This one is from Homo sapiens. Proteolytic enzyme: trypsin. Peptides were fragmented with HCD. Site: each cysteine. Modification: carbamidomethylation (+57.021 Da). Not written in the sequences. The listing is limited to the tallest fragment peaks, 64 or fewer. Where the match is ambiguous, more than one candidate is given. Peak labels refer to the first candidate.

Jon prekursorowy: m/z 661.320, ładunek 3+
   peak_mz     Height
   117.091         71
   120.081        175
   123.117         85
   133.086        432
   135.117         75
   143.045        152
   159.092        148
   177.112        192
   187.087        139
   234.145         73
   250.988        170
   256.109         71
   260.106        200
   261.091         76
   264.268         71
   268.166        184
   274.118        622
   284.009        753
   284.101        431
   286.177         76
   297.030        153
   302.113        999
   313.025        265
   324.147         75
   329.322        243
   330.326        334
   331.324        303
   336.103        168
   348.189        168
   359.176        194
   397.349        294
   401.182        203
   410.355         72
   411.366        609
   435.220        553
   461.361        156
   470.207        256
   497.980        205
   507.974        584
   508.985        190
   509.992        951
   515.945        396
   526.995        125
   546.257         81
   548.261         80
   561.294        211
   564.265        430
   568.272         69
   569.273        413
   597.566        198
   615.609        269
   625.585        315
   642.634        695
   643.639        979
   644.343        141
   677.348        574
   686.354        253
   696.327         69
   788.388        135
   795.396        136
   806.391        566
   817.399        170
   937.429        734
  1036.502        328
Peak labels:
- y(2), 234.145
- y(3), 348.189
- y(4), 435.220
- y(5), 564.265
- y(6), 677.348
- y(7), 806.391
- y(8), 937.429
- y(9), 1036.502
- b(2), 302.113
- b(3), 401.182
- b(6), 686.354
- b(7), 817.399
- y(5)-H2O, 546.257
- y(7)-H2O, 788.388
- b(2)-H2O, 284.101
- b(4)-H2O, 470.207
- b(5)-H2O, 569.273
- a(2), 274.118
- int VSV-H2O, 268.166
- int VSV, 286.177
- int VMQ, 359.176
- immonium W, 159.092
Proposed peptide: DWVSVVMQVMELESNSK picked at isotope +1
Reliability: 0.90
Explained intensity: 41% | Backbone bonds with an ion: 12 of 16 | Protein: Angiopoietin-related protein 7 (ANGPTL7, O43827) | Protein positions: 73-89